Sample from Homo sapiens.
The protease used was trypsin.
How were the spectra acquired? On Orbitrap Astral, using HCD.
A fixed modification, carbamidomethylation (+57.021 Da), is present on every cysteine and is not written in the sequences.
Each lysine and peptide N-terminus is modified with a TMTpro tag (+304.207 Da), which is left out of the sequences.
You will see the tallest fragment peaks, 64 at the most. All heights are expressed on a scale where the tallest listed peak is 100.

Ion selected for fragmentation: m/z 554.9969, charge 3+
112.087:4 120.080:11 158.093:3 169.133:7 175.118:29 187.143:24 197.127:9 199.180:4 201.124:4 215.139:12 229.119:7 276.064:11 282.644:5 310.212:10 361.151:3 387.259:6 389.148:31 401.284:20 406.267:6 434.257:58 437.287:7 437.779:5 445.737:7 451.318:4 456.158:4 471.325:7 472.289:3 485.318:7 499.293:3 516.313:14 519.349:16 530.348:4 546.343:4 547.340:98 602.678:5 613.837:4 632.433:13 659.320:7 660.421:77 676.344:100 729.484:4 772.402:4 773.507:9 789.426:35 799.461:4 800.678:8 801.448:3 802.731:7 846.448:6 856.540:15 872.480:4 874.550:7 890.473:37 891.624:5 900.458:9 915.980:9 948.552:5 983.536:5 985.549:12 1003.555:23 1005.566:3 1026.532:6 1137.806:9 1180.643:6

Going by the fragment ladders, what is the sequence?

With m/z 554.9969 and charge 3+, the precursor has a neutral mass of 1661.969 Da.

y ions read from the C-terminal end; the starting point is water plus a proton (19.018):
y1 175.118: +156.100 = R
y3 401.284: +226.166 = perhaps L/I + L/I
y4 516.313: +115.029 = D
y5 676.344: +160.031 = C(+57.02)
y6 789.426: +113.082 = L/I
y7 890.473: +101.047 = T
y8 1003.555: +113.082 = L/I
Remaining mass between the last y ion and MH+: 659.42 = an unassigned stretch

b ladder from the N-terminus, baseline proton = 1.007:
b1 434.257: +433.250 = E with the terminal +304.21
b2 547.340: +113.083 = L/I
b3 660.421: +113.081 = L/I
b4 773.507: +113.086 = L/I
b5 874.550: +101.043 = T

That gives ELLLTLCD[226.166]R; these steps do not settle the rest. L = Leu or Ile.

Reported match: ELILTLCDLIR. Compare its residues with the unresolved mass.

Gap 226.166 -> LI (226.168)
Total: 1661.971 Da calculated, 1661.969 Da from the precursor.

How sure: secure
Matched peaks: 175.118 is y1, 401.284 is y3, 516.313 is y4, 676.344 is y5, 789.426 is y6, 890.473 is y7, 445.737 is y7++, 1003.555 is y8, 434.257 is b1, 547.340 is b2, 660.421 is b3, 773.507 is b4, 874.550 is b5, 158.093 is y1-NH3, 659.320 is y5-NH3, 772.402 is y6-NH3, 985.549 is y8-H2O, 856.540 is b5-H2O, 519.349 is a2, 632.433 is a3, 187.143 is int LT-CO, 197.127 is int LT-H2O, 201.124 is int DL-CO, 215.139 is int LT, 229.119 is int DL, 276.064 is int CD, 389.148 is int LCD, 112.087 is imm. R-NH3